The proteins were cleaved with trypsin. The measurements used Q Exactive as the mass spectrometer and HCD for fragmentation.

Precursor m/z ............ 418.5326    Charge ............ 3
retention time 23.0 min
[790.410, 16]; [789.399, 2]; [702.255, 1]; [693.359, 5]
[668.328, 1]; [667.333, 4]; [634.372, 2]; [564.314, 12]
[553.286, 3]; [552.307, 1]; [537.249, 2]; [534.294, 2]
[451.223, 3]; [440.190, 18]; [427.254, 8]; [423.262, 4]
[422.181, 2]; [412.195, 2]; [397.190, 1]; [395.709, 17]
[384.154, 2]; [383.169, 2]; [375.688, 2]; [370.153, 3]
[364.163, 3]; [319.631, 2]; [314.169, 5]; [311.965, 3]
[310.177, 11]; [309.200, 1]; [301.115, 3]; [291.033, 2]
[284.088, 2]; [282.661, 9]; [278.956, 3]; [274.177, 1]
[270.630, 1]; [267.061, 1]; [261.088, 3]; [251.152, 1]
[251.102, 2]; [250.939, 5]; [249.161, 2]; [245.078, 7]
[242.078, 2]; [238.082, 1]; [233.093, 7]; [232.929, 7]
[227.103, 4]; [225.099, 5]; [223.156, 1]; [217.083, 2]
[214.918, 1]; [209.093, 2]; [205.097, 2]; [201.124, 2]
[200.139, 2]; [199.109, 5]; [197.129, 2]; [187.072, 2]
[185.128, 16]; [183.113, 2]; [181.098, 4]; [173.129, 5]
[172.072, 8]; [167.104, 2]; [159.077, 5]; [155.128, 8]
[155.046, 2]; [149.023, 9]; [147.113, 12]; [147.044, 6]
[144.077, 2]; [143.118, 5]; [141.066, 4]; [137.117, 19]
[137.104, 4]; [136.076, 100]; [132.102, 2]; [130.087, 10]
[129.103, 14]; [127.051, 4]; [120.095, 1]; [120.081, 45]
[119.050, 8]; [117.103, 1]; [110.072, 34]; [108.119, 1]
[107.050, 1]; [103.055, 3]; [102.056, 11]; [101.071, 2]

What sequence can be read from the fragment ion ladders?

From precursor m/z 418.5326 and charge 3+, the neutral mass comes to 1252.576 Da.

y ions read from the C-terminal end; the starting point is water plus a proton (19.018):
y1 185.128: +166.110 = R(+10.01)
y2 314.169: +129.041 = E
y3 427.254: +113.085 = L/I
y4 564.314: +137.060 = H
y5 693.359: +129.045 = E
y6 790.410: +97.051 = P
Subtract the last y ion from the whole peptide (MH+): 463.17 = an unassigned stretch

Together the steps give <463.17>PEHLER[Label:13C(6)15N(4)], with each open stretch written as its mass. Read L as L or I.

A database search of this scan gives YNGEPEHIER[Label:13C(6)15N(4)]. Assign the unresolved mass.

463.17 = YNGE (calculated 463.170)
Peptide mass: 1252.571 Da (calculated).

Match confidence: secure
Peaks accounted for: 136.076 Imm-Y, 110.072 Imm-H, 395.709 y6++, 790.410 y6+, 185.128 y1+, 564.314 y4+, 102.056 Imm-E, 282.661 y4++, 427.254 y3+, 314.169 y2+, 693.359 y5+, 451.223 y7-H2O++, 261.088 b2-NH3+, 364.163 int PEH, 301.115 int NGE, 537.249 y9-NH3++